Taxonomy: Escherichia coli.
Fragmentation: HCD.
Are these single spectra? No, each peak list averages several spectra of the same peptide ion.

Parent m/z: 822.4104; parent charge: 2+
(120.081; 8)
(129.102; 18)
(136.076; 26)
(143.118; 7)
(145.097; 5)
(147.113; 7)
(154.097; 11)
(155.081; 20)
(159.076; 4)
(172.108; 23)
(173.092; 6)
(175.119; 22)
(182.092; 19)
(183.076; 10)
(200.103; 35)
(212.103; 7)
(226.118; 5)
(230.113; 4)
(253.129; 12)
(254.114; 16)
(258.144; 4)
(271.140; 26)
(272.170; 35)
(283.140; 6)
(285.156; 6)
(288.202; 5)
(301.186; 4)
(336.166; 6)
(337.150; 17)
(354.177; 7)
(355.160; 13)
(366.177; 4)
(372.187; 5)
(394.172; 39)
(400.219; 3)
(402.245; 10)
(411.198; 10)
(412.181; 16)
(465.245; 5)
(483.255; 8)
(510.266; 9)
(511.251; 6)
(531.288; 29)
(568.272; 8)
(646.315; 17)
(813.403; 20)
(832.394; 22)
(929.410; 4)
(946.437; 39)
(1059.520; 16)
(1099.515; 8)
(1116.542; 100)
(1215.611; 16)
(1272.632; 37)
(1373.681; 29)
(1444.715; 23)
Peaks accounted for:
mz,ion
175.12,y1 +R
288.20,y2 +L
402.25,y3 +N
531.29,y4 +E
646.32,y5 +D
832.39,y6 +W
946.44,y7 +N
1059.52,y8 +L
1116.54,y9 +G
1215.61,y10 +V
1272.63,y11 +G
1373.68,y12 +T
1444.72,y13 +A
200.10,b2 +QA
271.14,b3 +A
372.19,b4 +T
929.41,y7-NH3
1099.52,y9-NH3
182.09,b2-H2O
183.08,b2-NH3
253.13,b3-H2O
254.11,b3-NH3
354.18,b4-H2O
355.16,b4-NH3
411.20,b5-H2O
412.18,b5-NH3
510.27,b6-H2O
511.25,b6-NH3
568.27,b7-NH3
172.11,a2
813.40,prec-H2O^2
145.10,AT-CO internal
155.08,AT-H2O internal
159.08,TG internal
173.09,AT internal
212.10,ATG-H2O internal
230.11,ATG internal
258.14,TGV internal
285.16,GLN internal
Call: QAATGVGLNWDENLR, probability 99%
Calculated monoisotopic mass: 1642.8063 Da
Intensity explained: 76%
From protein: Ribosomal RNA small subunit methyltransferase F (rsmF, P76273)
Protein positions: 342-356
Protein's organism: Escherichia coli
Residues whose order the peaks leave open: Q1-A2